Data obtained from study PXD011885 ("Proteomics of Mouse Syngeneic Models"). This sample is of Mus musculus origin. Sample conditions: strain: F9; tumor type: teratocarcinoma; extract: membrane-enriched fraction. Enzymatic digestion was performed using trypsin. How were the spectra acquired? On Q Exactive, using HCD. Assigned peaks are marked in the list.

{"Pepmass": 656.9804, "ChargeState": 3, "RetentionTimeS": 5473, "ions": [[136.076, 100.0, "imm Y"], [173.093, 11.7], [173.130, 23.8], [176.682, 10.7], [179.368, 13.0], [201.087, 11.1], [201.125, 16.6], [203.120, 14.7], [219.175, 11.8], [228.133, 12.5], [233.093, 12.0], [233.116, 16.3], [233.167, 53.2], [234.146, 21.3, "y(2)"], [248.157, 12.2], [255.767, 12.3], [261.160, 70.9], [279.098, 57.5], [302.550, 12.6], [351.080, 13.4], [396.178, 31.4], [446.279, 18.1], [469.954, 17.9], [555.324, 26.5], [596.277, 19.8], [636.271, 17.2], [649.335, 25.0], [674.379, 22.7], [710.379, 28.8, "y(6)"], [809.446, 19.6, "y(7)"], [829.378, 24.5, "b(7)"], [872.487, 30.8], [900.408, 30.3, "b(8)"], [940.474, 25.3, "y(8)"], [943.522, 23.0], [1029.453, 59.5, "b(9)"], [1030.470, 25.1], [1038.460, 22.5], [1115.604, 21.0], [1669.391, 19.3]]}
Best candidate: LRGEDEEAEMVVDYVSK
Conf.: probable
Molecular formula: C83H133N21O32S
Monoisotopic mass: 1967.9146 Da
Explained intensity: 30%
Bonds covered: 6 of 16
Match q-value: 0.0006
Protein match: Mitochondrial 10-formyltetrahydrofolate dehydrogenase (Aldh1l2, Q8K009)
Position in protein: 416-432
Protein's organism: Mus musculus
Residues whose order the peaks leave open: L1-E7, V12-V15, S16-K17